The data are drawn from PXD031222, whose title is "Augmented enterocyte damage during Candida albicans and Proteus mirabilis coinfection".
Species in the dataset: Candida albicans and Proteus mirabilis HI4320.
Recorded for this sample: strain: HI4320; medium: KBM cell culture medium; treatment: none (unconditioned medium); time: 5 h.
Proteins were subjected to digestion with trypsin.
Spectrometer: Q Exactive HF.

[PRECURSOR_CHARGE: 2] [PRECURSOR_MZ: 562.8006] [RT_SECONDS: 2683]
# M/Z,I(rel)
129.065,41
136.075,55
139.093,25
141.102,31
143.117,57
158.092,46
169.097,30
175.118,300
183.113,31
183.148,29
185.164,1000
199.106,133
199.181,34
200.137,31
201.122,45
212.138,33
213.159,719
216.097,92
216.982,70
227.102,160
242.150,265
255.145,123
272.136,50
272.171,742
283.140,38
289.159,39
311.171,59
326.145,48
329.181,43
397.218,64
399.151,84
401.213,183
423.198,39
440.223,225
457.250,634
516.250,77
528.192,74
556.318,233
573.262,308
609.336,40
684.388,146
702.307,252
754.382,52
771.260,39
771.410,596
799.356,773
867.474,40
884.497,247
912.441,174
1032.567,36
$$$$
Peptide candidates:
- IVLPEGDEPR [0.99]
PTMs: none
Theoretical neutral mass: 1123.5873 Da
Precursor mass error: -0.6 ppm
Backbone bonds with an ion: 7 of 9
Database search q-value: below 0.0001
Taxon: Proteus mirabilis
Fragment assignments: 158.092 [y1-17], 175.118 [y1], 185.164 [a2], 199.106 [int PE-28], 213.159 [b2], 227.102 [int PE], 255.145 [y2-17], 272.171 [y2], 399.151 [int PEGD], 401.213 [y3], 528.192 [int PEGDE], 573.262 [y5], 702.307 [y6], 799.356 [y7], 912.441 [y8]
Probably co-isolated: AGILSQVPANR [z=2] - 129.065 [b2], 242.150 [b3], 289.159 [y2], 457.250 [y4], 556.318 [y5], 771.410 [y7], 884.497 [y8]